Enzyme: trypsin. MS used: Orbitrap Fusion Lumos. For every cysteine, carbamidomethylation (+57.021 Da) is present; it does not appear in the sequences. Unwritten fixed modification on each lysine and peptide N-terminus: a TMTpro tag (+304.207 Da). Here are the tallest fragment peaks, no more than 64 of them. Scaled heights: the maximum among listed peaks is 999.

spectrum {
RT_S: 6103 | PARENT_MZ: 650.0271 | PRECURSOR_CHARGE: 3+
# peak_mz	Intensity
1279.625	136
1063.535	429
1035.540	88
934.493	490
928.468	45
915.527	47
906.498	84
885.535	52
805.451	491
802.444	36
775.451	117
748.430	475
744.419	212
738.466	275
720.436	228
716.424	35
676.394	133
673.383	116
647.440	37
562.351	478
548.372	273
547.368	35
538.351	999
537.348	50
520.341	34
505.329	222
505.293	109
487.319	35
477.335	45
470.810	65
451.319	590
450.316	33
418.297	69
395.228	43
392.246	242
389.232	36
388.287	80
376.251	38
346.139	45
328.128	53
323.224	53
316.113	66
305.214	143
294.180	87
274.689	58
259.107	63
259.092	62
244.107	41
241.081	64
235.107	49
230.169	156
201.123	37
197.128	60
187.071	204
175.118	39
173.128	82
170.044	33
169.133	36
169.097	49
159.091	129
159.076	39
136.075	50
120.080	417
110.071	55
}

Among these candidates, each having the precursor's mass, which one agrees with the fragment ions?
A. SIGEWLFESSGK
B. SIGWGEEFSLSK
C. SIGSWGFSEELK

Chosen: B (SIGWGEEFSLSK). Count the b and y ions that match: 4 for A, 11 for B and 4 for C.

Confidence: 99%
Peak assignments: 538.351 = y2, 451.319 = y1, 805.451 = b5, 934.493 = b6, 562.351 = b3, 748.430 = b4, 1063.535 = b7, 120.080 = F immonium, 738.466 = y4, 392.246 = b1, 720.436 = a4, 505.329 = b2, 187.071 = internal GE, 305.214 = intact tag, 1279.625 = b9-H2O, 159.091 = W immonium, 1035.540 = a7, 906.498 = a6, 173.128 = internal SL-CO, 316.113 = internal GEE, 241.081 = internal EE-H2O, 259.092 = internal EE, 885.535 = y5, 235.107 = internal FS, 477.335 = a2, 244.107 = internal GW, 159.076 = internal GE-CO, 201.123 = internal SL, 487.319 = b2-H2O, 520.341 = y2-H2O